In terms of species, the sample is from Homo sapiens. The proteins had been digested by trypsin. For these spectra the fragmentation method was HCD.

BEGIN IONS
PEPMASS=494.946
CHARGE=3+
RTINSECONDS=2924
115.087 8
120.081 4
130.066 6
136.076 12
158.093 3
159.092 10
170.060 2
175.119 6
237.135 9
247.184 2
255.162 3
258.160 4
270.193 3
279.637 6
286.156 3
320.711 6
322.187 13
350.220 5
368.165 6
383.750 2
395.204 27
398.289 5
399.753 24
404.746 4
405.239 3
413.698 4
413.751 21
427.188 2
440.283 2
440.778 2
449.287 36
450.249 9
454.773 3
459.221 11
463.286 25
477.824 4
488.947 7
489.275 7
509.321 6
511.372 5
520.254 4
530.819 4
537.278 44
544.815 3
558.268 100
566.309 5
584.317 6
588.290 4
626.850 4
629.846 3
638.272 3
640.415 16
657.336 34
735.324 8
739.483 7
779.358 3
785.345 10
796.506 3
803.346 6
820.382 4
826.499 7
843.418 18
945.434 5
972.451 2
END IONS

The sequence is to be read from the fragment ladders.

Taking the precursor at m/z 494.946 with its charge of 3+, we get a neutral mass of 1481.816 Da.

y series read C-terminus first; origin at water plus a proton (19.018):
y1 175.119: +156.101 = R
y3 395.204: +220.085 = possibly G + Y (order not shown)
y4 558.268: +163.064 = Y
y5 657.336: +99.068 = V
y6 843.418: +186.082 = W
y7 972.451: +129.033 = E
End of the y ladder to MH+: 510.37 = an unassigned stretch

b series, read from the N-terminus, beginning at a proton (1.007):
b2 270.193: +269.186 = possibly L/I + R (order not shown)
b3 398.289: +128.096 = K
b4 511.372: +113.083 = L/I
b5 640.415: +129.043 = E
b6 826.499: +186.084 = W

Partial sequence: {269.186}KLEWVY{220.085}R. Read L as L or I.

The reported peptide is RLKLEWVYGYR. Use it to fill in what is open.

RL weighs 269.185, for the gap of 269.186.
GY weighs 220.085, for the gap of 220.085.
Peptide mass: 1481.814 Da (calculated).

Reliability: 0.99
Labelled peaks:
175.12 → y1+
395.20 → y3+
558.27 → y4+
279.64 → y4++
657.34 → y5+
843.42 → y6+
972.45 → y7+
270.19 → b2+
398.29 → b3+
511.37 → b4+
640.42 → b5+
320.71 → b5++
826.50 → b6+
413.75 → b6++
463.29 → b7++
544.82 → b8++
158.09 → y1-NH3+
413.70 → y6-NH3++
247.18 → b4-H2O++
404.75 → b6-H2O++
405.24 → b6-NH3++
454.77 → b7-NH3++
488.95 → precursor-H2O+++
489.28 → precursor-NH3+++
258.16 → int. WV-CO
286.16 → int. WV
136.08 → immonium Y
159.09 → immonium W